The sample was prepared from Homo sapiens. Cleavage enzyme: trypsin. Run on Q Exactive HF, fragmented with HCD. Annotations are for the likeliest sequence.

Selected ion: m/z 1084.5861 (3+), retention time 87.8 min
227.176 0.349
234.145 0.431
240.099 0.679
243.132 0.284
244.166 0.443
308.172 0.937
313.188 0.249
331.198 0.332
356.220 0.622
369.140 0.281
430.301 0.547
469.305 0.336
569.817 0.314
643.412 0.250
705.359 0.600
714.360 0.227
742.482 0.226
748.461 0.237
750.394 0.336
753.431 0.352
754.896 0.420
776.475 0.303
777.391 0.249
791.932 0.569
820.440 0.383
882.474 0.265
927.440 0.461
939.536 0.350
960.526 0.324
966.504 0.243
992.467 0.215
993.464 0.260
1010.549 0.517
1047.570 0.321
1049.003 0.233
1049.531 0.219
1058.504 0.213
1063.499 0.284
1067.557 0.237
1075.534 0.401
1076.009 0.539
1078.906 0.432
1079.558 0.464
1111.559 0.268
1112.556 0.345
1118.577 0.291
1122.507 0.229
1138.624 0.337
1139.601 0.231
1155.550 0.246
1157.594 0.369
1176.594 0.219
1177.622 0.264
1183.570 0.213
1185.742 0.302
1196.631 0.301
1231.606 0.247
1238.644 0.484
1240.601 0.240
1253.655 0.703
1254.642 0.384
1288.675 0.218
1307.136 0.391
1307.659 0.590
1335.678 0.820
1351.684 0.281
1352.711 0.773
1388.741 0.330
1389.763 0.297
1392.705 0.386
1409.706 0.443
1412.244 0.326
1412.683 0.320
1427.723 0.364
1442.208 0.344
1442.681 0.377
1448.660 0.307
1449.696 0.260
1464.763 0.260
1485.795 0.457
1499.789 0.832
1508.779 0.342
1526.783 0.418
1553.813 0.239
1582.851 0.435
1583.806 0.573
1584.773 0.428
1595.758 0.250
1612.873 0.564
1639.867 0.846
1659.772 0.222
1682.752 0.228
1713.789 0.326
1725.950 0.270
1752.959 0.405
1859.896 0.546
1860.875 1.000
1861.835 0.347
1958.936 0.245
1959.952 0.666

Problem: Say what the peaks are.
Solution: [(430.301, "y4"), (753.431, "y7 +HAD"), (882.474, "y8 +E"), (1138.624, "y10 +KQ"), (569.817, "y10²⁺"), (1253.655, "y11 +D"), (1352.711, "y12 +V"), (1499.789, "y13 +F"), (750.394, "y13²⁺"), (1612.873, "y14 +I"), (1725.950, "y15 +I"), (1238.644, "y22²⁺"), (1335.678, "y24²⁺ +GH"), (227.176, "b2 +LL"), (356.220, "b3 +E"), (469.305, "b4 +L"), (776.475, "b7 +LGH"), (939.536, "b8 +Y"), (1196.631, "b10 +QE"), (1427.723, "b13 +SGS"), (714.360, "b13²⁺"), (1526.783, "b14 +V"), (1639.867, "b15 +I"), (820.440, "b15²⁺"), (1752.959, "b16 +I"), (1409.706, "b13-H2O"), (705.359, "b13-H2O²⁺"), (1508.779, "b14-H2O"), (754.896, "b14-H2O²⁺"), (1078.906, "p-NH3³⁺"), (308.172, "internal LGH")]

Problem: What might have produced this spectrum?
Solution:
1) LLELLGHYQESGSVIIFVDKQEHADGLLK [0.99]

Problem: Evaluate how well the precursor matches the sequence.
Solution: m/z calculated: 1084.5819. Resulting error: +3.9 ppm.

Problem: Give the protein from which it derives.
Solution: Probable ATP-dependent RNA helicase DDX46 (DDX46, Q7L014), residues 609 to 637.